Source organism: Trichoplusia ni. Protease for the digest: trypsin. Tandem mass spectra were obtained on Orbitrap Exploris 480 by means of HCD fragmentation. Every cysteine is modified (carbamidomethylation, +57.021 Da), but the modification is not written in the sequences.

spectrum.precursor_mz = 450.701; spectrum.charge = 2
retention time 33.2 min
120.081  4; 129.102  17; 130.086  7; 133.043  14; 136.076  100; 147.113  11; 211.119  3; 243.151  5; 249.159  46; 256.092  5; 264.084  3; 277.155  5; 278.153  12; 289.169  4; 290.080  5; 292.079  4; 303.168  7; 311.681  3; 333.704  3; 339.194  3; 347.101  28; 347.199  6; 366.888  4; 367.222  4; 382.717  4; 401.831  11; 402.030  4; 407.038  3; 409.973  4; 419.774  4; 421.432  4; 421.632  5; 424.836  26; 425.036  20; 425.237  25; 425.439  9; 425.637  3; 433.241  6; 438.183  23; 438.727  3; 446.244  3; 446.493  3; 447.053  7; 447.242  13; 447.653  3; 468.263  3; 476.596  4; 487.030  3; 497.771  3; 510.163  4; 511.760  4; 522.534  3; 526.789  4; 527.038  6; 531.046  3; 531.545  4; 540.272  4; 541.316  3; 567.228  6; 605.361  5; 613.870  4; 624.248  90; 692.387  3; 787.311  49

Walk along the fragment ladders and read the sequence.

The precursor, m/z 450.701 with charge state 2+, has neutral mass 899.387 Da.

Series: y; read from: C-terminus; start: water plus a proton (19.018):
y1 147.113: +128.095 = K
y2 278.153: +131.040 = M
y3 438.183: +160.030 = C(+57.02)
y4 567.228: +129.045 = E
y5 624.248: +57.020 = G
y6 787.311: +163.063 = Y
End of the y ladder to MH+: 113.08 = L/I

For the matched peptide, LYGECMK, the calculated mass is 899.388 Da. The masses do not tell L from I, so that choice is not read from the ladders.

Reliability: 99%
Assignments:
129.102 → y1-H2O
130.086 → y1-NH3
133.043 → immonium C(cam)
136.076 → immonium Y
147.113 → y1
249.159 → a2
264.084 → CM-CO internal
277.155 → b2
278.153 → y2
290.080 → EC internal
292.079 → CM internal
347.101 → GEC internal
438.183 → y3
510.163 → YGEC internal
567.228 → y4
624.248 → y5
787.311 → y6